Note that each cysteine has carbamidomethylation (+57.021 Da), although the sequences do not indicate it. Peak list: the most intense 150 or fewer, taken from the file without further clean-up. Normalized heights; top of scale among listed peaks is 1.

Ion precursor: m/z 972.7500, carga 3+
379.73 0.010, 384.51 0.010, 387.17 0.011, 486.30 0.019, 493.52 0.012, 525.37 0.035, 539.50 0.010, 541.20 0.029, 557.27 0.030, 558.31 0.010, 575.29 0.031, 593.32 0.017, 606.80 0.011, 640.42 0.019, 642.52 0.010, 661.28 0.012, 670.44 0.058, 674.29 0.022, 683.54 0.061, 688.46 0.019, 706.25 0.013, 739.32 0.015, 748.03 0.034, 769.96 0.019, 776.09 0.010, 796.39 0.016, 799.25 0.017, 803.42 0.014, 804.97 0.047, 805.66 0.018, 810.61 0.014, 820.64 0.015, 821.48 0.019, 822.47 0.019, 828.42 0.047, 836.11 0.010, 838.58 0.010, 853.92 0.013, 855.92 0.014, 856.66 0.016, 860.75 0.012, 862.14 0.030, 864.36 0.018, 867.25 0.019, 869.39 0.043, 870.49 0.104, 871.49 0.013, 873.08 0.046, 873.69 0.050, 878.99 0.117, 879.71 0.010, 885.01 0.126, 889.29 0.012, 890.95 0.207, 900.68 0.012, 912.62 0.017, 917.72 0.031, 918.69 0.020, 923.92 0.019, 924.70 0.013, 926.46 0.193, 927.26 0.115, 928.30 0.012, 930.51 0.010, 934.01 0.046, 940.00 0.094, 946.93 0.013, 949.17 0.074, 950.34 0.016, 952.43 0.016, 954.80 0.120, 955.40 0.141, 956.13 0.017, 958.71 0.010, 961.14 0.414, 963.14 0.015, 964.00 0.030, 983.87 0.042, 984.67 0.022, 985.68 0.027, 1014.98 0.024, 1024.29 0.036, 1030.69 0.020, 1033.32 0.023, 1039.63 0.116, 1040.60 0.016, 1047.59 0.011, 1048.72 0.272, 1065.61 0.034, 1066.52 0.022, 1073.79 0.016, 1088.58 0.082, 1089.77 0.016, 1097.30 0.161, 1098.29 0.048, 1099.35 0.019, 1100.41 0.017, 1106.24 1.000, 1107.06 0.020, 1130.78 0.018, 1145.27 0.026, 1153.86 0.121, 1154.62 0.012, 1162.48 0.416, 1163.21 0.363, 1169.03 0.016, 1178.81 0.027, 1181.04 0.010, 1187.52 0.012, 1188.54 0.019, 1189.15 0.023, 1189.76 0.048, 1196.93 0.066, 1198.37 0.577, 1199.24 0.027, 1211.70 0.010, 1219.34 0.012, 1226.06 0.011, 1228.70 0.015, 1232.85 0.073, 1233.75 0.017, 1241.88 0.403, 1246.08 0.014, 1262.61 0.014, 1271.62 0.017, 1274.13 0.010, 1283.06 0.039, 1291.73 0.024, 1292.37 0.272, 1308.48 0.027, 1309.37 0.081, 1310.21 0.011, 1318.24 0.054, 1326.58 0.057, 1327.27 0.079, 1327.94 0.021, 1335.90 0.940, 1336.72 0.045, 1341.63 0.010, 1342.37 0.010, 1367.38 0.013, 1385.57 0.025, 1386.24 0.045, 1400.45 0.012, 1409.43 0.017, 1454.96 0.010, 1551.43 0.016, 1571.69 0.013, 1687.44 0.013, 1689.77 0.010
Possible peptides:
- VFSTSAIDEDNENEHQDDTEDQIHK (confident, 99%)
Molecular formula: C119H178N34O52
Theoretical neutral mass: 2915.2329 Da
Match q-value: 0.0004
Taxon: Saccharomyces cerevisiae
Observed mass: 2915.228 Da
Residues whose order the peaks leave open: H15-D18, T19-D21, Q22-H24
Peak identities: 525.37 y4, 575.29 b6-H2O, 683.54 y11 2+, 748.03 y12 2+, 804.97 y13 2+, 869.39 y14 2+, 870.49 y7, 871.49 y7 isotope, 890.95 y23 3+, 926.46 y15 2+, 940.00 y24 3+, 983.87 y16 2+, 1039.63 y17-H2O 2+, 1048.72 y17 2+, 1097.30 y18-H2O 2+ or y18-NH3 2+, 1106.24 y18 2+, 1153.86 y19-H2O 2+ or y19-NH3 2+, 1162.48 y19 2+, 1198.37 y20 2+, 1241.88 y21 2+, 1292.37 y22 2+, 1308.48 b12, 1335.90 y23 2+, 1385.57 b24 2+

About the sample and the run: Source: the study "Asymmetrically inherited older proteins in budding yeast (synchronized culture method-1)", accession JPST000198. In terms of species, the sample is from Saccharomyces cerevisiae. Sample conditions: material: mother cells; treatment: alpha-factor synchronization; time: one cell cycle after G1 release; fraction: fraction 2. Protease used: trypsin. Acquisition instrument: LTQ Orbitrap. Fragment masses are of low resolution, good to about 0.5 m/z.